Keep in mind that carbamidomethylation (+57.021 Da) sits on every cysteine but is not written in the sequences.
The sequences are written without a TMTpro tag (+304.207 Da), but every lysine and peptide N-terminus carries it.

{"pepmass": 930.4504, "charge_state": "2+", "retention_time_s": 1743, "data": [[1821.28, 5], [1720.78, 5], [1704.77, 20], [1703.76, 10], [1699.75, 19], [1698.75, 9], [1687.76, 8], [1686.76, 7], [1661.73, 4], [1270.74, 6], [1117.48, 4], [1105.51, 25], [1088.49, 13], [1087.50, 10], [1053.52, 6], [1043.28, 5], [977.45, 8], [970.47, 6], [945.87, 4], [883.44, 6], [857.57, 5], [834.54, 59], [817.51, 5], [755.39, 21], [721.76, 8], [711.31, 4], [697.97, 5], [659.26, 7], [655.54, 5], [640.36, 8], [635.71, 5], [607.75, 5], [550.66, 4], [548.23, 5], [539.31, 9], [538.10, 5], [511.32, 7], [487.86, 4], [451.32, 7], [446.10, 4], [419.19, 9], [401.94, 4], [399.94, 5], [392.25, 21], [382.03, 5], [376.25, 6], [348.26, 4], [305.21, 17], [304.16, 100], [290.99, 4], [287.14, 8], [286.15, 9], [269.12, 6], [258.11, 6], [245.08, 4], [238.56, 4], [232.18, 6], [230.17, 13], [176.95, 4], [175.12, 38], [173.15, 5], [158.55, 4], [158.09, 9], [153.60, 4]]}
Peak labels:
304.16 → y2
175.12 → y1
1105.51 → y9
755.39 → b4
392.25 → b1
305.21 → intact tag
1088.49 → y9-NH3
1087.50 → y9-H2O
158.09 → y1-NH3
539.31 → b2
286.15 → y2-H2O
419.19 → y3
287.14 → y2-NH3
977.45 → y8
640.36 → b3
659.26 → y5-NH3
511.32 → a2
258.11 → internal QE
1053.52 → b7-H2O
883.44 → b5
970.47 → b6
548.23 → y4
245.08 → internal ED
Proposed peptides:
- SFTDQSTLQEDER (99%)
Mods: only the fixed ones | Formula: C71[13C]7H123N19[15N]2O31 | Monoisotopic mass: 1858.8869 Da | Bonds covered: 10 of 12 | Neutral mass: 1858.886 Da

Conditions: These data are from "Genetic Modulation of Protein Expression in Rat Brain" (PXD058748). The specimen is from Rattus norvegicus. Sample conditions: material: whole brain. The protease used was trypsin. The spectra come from Orbitrap Fusion, and fragmentation was by HCD.